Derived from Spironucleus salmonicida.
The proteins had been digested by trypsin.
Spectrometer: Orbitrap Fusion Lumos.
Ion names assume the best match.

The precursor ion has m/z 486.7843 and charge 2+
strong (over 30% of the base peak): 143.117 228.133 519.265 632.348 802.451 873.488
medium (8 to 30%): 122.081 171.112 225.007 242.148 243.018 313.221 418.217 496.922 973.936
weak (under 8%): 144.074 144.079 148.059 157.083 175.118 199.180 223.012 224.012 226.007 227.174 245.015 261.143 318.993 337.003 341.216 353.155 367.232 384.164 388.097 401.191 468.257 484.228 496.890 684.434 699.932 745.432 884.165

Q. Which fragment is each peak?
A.
- y1 +R, 175.118
- y3 +WG, 418.217
- y4 +T, 519.265
- y5 +I, 632.348
- y6 +I, 745.432
- y7 +G, 802.451
- y8 +A, 873.488
- b2 +VA, 171.112
- b3 +G, 228.133
- b4 +I, 341.216
- y3-NH3, 401.191
- a2, 143.117
- a4, 313.221
- internal II-CO, 199.180
- internal II, 227.174
- internal AGI, 242.148

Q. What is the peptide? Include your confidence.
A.
1) VAGIITWGR: 0.99

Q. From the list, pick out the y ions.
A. y1, y3, y4, y5, y6, y7 and y8.

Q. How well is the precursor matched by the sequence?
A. Using the theoretical m/z of 486.7849, one obtains an error of -1.2 ppm.

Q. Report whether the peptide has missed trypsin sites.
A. Missed sites: 0.